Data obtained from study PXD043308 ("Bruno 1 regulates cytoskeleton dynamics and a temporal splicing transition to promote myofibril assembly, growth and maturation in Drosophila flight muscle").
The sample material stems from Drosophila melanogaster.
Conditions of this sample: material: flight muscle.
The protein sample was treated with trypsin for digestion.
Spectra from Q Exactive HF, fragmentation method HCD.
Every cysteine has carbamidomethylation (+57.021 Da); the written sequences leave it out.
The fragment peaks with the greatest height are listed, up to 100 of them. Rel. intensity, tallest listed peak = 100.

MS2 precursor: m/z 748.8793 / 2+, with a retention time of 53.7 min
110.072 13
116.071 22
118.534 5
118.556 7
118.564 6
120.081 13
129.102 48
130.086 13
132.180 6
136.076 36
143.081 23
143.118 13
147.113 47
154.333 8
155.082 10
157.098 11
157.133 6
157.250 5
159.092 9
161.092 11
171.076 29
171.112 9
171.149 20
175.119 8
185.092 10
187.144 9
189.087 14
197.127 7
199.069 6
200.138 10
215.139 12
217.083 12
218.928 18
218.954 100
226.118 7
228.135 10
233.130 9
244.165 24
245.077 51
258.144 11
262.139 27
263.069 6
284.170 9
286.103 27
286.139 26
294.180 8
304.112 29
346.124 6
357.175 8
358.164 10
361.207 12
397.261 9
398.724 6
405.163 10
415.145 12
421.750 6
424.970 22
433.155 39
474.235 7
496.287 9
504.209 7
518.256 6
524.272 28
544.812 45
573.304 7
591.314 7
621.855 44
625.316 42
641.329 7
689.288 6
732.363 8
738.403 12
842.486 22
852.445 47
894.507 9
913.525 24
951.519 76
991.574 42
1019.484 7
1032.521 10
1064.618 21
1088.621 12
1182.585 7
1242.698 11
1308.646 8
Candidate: STDEIVNITYVDK
Probability: 99%
Mods: none; Elemental formula: C65H105N15O25; Monoisotopic mass: 1495.7406 Da; Share of listed intensity explained: 38%; Bonds covered: 11 of 12
Peak assignments:
y1-H2O 129.102
y1-NH3 130.086
imm. Y 136.076
y1 147.113
a2 161.092
b2-H2O 171.076
b2 189.087
y2 262.139
b3-H2O 286.103
b3 304.112
internal-TDE 346.124
y3 361.207
a4 405.163
b4-H2O 415.145
b4 433.155
y4 524.272
y5 625.316
y6 738.403
y7 852.445
y8 951.519
y11 1308.646